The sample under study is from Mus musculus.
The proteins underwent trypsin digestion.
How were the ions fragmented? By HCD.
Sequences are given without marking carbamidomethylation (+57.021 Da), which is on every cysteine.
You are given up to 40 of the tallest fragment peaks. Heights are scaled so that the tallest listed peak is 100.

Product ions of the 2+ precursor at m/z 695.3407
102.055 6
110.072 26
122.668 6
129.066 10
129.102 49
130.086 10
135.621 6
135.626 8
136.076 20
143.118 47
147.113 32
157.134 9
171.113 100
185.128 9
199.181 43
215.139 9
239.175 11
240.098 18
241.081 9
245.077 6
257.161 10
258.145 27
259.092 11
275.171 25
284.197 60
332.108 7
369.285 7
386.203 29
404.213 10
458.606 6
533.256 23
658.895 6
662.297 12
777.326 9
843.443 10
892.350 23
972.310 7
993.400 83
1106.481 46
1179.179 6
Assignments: 147.113 (y1 +K), 275.171 (y2 +Q), 404.213 (y3 +E), 533.256 (y4 +E), 662.297 (y5 +E), 777.326 (y6 +D), 892.350 (y7 +D), 993.400 (y8 +T), 1106.481 (y9 +L), 171.113 (b2 +VA), 284.197 (b3 +I), 129.102 (y1-18), 130.086 (y1-17), 257.161 (y2-18), 258.145 (y2-17), 386.203 (y3-18), 143.118 (a2), 157.134 (internal AI-28), 185.128 (internal AI), 215.139 (internal LT), 241.081 (internal EE-18), 245.077 (internal DE), 259.092 (internal EE), 332.108 (internal TDD), 102.055 (Imm-E)
Peptide call: VAILTDDEEEQK [99%]
Modified residues: none | Molecular formula: C58H96N14O25 | Intensity explained: 78% | Bonds covered: 10 of 11 | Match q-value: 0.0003 | Protein match: Major facilitator superfamily domain-containing protein 6 (Mfsd6, Q8CBH5) | Taxon: Mus musculus | Measured neutral mass: 1388.667 Da | Order not shown by the fragments: V1-A2